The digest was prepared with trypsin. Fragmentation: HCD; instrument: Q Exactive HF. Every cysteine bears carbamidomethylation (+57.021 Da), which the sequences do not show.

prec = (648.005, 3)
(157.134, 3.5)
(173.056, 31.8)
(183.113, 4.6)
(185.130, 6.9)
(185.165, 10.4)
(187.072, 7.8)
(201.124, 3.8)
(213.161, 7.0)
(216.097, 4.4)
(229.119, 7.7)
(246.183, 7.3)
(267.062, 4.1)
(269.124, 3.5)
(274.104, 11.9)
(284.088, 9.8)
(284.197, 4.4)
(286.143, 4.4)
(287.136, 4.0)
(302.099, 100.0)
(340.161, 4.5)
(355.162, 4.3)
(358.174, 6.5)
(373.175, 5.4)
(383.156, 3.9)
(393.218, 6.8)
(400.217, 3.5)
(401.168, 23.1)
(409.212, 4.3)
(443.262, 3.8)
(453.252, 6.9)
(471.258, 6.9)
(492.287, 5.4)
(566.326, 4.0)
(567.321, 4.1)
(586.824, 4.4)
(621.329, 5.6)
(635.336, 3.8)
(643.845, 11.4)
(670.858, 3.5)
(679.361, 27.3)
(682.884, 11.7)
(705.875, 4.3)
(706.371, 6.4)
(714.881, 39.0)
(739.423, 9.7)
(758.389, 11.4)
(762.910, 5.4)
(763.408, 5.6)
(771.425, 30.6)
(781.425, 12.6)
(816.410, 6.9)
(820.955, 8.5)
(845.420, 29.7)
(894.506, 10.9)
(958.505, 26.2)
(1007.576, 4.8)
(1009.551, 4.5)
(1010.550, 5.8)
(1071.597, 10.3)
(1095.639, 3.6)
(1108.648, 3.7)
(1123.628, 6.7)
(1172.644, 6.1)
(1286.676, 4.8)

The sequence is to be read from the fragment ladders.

The precursor has m/z 648.005 and charge 3+, which gives a neutral mass of 1940.993 Da.

Starting from water plus a proton (19.018), the y series reads from the C-terminus:
y2 246.183: +227.165 = a mass that would fit K + V
y3 393.218: +147.035 = M(+15.99)
y4 492.287: +99.069 = V
y5 621.329: +129.042 = E
y6 758.389: +137.060 = H
y7 845.420: +87.031 = S
y8 958.505: +113.085 = L/I
y9 1071.597: +113.092 = L/I
y10 1172.644: +101.047 = T
y11 1286.676: +114.032 = N
Delta mass, final y ion to intact peptide (MH+): 655.32 = unidentified residues

b fragments, read from the N-terminus, starting with one proton (1.007):
b2 173.056: +172.049 = a mass that would fit D + G
b3 302.099: +129.043 = E
b4 401.168: +99.069 = V

Between the cleavages of b 401.168 and y 1286.676, by the precursor mass: 255.16 = a mass that would fit R + V

These steps get as far as [172.049]EV[255.16]NTLLSHEVM(ox)[227.165], leaving the gaps open. Each L may be isoleucine.

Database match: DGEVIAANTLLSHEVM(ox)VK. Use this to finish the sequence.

- DG: calculated 172.048, observed 172.049
- IAA: calculated 255.158, observed 255.16
- VK: calculated 227.163, observed 227.165
The peptide's calculated mass is 1940.988 Da.

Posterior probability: 0.99
Peak identities: 157.134 = internal IA-CO, 173.056 = b2, 183.113 = internal LS-H2O, 185.130 = internal IA, 185.165 = internal VI-CO, 187.072 = internal GE, 201.124 = internal LS, 213.161 = internal VI, 216.097 = internal NT, 229.119 = internal EV, 246.183 = y2, 269.124 = internal ANT-H2O, 274.104 = a3, 284.088 = b3-H2O, 284.197 = internal VIA, 286.143 = internal GEV, 287.136 = internal ANT, 302.099 = b3, 358.174 = internal AANT, 373.175 = a4, 383.156 = b4-H2O, 393.218 = y3, 401.168 = b4, 492.287 = y4, 586.824 = y10^2+, 621.329 = y5, 635.336 = y11-NH3^2+, 643.845 = y11^2+, 679.361 = y12^2+, 682.884 = y13-CH4SO^2+, 705.875 = y13-H2O^2+, 706.371 = y13-NH3^2+, 714.881 = y13^2+, 739.423 = y14-CH4SO^2+, 758.389 = y6, 762.910 = y14-NH3^2+, 763.408 = y14-NH3^2+ 13C, 771.425 = y14^2+, 781.425 = y7-CH4SO, 820.955 = y15^2+, 845.420 = y7, 894.506 = y8-CH4SO, 958.505 = y8, 1071.597 = y9, 1172.644 = y10, 1286.676 = y11